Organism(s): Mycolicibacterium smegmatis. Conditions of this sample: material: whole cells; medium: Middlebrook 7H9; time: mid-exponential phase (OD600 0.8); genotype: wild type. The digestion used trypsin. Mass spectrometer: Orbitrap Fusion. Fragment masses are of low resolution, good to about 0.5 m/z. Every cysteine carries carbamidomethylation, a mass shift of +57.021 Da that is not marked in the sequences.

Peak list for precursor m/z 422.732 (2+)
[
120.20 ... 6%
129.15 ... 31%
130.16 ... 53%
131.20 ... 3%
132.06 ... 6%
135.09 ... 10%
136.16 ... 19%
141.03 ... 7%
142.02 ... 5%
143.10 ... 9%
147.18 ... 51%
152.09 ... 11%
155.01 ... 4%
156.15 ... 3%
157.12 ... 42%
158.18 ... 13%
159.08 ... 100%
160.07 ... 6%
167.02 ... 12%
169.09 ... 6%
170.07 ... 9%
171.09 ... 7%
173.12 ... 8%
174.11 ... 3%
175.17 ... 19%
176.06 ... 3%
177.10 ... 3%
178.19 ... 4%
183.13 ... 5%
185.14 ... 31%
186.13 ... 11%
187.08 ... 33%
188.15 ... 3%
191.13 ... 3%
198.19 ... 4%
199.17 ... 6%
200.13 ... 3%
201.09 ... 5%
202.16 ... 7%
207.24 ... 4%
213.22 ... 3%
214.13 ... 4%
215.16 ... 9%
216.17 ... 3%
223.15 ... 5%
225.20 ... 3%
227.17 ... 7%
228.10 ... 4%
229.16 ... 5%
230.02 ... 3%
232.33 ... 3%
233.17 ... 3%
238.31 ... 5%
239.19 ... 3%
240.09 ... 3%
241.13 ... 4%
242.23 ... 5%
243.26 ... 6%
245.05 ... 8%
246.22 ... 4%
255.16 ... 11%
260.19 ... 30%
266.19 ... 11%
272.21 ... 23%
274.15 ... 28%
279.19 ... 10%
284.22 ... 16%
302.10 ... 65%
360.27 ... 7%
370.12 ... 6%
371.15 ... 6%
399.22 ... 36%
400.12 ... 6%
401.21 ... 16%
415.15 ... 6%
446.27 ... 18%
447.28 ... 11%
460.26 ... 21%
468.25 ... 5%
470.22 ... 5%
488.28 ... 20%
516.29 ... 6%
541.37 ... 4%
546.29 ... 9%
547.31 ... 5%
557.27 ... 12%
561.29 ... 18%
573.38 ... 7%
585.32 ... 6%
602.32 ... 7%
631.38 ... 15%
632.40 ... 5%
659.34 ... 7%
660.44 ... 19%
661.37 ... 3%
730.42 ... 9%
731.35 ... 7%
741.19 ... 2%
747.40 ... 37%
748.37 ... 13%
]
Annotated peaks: {"147.18": "y1 +K", "260.19": "y2 +L", "446.27": "y3 +W", "561.29": "y4 +D", "660.44": "y5 +V", "747.40": "y6 +S", "185.14": "b2 +PS", "284.22": "b3 +V", "399.22": "b4 +D", "585.32": "b5 +W", "129.15": "y1-H2O", "130.16": "y1-NH3", "242.23": "y2-H2O", "730.42": "y6-NH3", "167.02": "b2-H2O", "266.19": "b3-H2O", "157.12": "a2", "557.27": "a5", "159.08": "W immonium", "400.12": "b4 13C", "661.37": "y5 13C", "748.37": "y6 13C"}
Interpretation: PSVDWLK
Confidence in the match: 0.99
Modified residues: none
Explained intensity: 47%
Protein: FAD-dependent pyridine nucleotide-disulfide oxidoreductase (MSMEI_1381, I7G5J6)
Organism: Mycolicibacterium smegmatis